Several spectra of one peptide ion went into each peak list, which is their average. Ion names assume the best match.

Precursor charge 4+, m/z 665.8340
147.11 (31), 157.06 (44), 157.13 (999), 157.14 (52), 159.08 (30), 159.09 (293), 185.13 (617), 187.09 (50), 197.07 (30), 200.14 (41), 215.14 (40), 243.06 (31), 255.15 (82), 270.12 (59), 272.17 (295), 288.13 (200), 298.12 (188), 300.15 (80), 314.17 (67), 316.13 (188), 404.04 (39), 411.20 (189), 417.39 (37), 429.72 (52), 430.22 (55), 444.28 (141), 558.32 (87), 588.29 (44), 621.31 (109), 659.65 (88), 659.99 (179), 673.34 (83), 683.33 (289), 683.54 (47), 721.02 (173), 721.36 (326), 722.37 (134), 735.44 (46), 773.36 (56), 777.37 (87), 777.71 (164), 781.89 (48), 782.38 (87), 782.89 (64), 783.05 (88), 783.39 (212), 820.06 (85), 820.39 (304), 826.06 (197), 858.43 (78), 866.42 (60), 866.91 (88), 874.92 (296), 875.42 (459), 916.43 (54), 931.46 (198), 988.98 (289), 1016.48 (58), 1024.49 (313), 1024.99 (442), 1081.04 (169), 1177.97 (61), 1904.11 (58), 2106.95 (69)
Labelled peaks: y1+ +K (147.11) | y4+ +PSL (444.28) | y5+ +N (558.32) | y7+ +HY (858.43) | y7++ (429.72) | y12++ (781.89) | y13++ +W (874.92) | y14++ +I (931.46) | y14+++ (621.31) | y15++ +D (988.98) | y15+++ (659.65) | y16++ +A (1024.49) | y16+++ (683.33) | y17++ +L (1081.04) | y17+++ (721.02) | y18+++ +W (783.05) | y19+++ +E (826.06) | b2+ +AL (185.13) | b3+ +E (314.17) | y12-NH3++ (773.36) | y13-NH3++ (866.42) | a2+ (157.13) | EW-CO internal (288.13) | EW-H2O internal (298.12) | LAD internal (300.15) | EW internal (316.13) | W immonium (159.09) | y7++ isotope (430.22) | y15+++ isotope (659.99) | y17+++ isotope (721.36) | y12++ isotope (782.38) | y12++ 2nd isotope (782.89) | y18+++ isotope (783.39) | y13-NH3++ isotope (866.91) | y13++ isotope (875.42) | y16++ isotope (1024.99)
Sequence: ALEWLADIWWDDK[Oxidation]K[Oxidation]HYNPSLK, confident, 99%
Modified residues: oxidation on K13 and oxidation on K14
Elemental formula: C125H178N30O35
Calculated mass: 2659.3071 Da
Explained intensity: 76%
Order not fixed by the main ion series: A1-L2, W10-K14, H15-Y16, P18-L20

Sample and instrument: Fragmented using HCD.